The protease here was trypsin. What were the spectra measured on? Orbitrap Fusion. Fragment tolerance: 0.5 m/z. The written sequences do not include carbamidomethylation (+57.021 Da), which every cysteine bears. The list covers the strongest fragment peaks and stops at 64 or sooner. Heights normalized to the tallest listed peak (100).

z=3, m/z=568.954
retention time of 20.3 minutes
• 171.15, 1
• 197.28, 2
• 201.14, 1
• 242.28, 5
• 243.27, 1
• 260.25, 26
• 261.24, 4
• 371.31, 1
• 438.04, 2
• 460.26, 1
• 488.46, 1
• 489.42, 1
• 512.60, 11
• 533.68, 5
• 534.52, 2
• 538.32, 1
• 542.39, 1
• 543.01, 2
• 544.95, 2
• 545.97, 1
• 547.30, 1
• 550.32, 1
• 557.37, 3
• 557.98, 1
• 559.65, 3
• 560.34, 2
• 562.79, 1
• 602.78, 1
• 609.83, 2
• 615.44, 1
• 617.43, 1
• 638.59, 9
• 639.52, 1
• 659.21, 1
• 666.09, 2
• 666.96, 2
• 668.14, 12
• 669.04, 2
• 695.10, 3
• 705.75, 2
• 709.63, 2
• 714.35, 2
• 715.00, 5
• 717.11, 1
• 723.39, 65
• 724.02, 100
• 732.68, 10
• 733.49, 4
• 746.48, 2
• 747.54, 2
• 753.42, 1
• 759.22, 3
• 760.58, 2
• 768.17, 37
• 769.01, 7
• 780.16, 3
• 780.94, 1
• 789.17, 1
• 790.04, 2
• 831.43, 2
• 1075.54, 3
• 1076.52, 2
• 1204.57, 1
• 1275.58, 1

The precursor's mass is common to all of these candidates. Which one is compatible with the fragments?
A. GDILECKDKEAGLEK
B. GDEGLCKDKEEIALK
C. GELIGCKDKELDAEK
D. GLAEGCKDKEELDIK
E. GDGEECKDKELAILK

It is D, GLAEGCKDKEELDIK. Matching the b and y ions to the spectrum gives 3 for A, 6 for B, 4 for C, 18 for D and 7 for E.

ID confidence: very high, 99%
Marked peaks: {"723.39": "b13^2", "768.17": "y13^2", "260.25": "y2", "668.14": "y11^2", "512.60": "y13^3", "732.68": "y12^2", "780.16": "b14^2", "559.65": "y9^2", "714.35": "b13-18^2", "544.95": "b10^2"}